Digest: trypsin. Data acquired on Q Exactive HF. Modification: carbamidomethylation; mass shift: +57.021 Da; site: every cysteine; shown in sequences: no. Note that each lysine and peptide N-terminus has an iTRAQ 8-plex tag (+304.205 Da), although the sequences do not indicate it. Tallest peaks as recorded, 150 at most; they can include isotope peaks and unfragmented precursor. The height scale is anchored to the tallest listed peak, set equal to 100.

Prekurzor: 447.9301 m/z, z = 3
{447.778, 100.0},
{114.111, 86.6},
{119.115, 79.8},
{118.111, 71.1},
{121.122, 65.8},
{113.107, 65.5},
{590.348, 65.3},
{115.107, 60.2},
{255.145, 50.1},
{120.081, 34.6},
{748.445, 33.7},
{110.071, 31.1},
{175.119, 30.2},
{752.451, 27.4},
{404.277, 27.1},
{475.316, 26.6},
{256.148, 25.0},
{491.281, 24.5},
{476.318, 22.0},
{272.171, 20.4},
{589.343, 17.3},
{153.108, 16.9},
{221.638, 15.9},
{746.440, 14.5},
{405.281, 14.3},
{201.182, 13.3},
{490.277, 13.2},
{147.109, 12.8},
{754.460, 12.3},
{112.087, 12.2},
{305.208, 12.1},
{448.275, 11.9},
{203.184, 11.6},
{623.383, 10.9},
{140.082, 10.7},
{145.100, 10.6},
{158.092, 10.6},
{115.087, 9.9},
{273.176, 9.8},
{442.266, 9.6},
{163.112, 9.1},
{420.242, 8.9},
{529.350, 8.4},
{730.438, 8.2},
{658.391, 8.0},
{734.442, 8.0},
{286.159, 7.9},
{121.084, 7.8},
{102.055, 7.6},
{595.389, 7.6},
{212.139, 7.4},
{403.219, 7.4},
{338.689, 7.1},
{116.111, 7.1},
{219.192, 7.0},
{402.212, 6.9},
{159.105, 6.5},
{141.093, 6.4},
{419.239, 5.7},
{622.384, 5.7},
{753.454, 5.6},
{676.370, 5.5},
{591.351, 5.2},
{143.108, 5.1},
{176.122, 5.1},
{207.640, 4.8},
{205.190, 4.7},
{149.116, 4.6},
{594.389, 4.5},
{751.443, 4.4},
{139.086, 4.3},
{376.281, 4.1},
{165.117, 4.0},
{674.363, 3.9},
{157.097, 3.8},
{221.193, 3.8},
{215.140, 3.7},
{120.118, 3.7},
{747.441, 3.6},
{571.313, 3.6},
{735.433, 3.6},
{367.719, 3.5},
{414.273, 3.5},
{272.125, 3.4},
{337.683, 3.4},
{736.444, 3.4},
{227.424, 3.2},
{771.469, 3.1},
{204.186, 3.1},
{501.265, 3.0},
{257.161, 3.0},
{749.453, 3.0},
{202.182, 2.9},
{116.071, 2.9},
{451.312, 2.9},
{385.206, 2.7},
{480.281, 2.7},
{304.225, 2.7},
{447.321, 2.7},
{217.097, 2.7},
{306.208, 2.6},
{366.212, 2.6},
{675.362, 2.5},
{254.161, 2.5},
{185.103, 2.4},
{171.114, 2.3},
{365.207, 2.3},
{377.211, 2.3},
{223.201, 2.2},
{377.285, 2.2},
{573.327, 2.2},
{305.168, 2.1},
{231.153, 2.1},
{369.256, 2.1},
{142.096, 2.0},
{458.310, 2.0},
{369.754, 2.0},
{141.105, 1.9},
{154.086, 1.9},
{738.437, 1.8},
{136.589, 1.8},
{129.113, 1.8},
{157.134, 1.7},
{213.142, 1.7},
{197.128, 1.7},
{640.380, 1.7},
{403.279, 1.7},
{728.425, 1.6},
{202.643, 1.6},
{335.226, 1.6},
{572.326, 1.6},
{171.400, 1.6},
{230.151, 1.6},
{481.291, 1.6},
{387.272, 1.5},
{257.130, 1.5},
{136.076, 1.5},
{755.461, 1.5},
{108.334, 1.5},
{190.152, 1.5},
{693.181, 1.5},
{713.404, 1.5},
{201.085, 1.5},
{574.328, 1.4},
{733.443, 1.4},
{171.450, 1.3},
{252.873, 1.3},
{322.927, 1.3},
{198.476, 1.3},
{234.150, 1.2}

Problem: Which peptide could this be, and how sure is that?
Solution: HEIEAAIVR
Confidence in the match: 98%

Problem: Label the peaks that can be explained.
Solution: y1 (175.119), y3 (387.272), y4 (458.310), y5 (529.350), y6 (658.391), y7 (771.469), b1 (442.266), b1(2+) (221.638), b2 (571.313), b2(2+) (286.159), y1-NH3 (158.092), y2-NH3 (257.161), y6-H2O (640.380), y7-NH3 (754.460), a1 (414.273), imm(E) (102.055), imm(H) (110.071), imm(R-NH3) (112.087), imm(R) (129.113), reporter (113.107), reporter (114.111), reporter (115.107), reporter (116.111), reporter (118.111), reporter (119.115), reporter (120.118), reporter (121.122), y1 13C (176.122), y7-NH3 13C (755.461)

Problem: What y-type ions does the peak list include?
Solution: y1, y3, y4, y5, y6 and y7.

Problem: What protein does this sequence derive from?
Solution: Cullin-3 (A0A8C2NK79), residues 734 to 742; the same sequence is also encoded elsewhere (other genes: 7).

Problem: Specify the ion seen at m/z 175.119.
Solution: At m/z 175.119 the ion is y1, which denotes the last residue (R), charge 1+.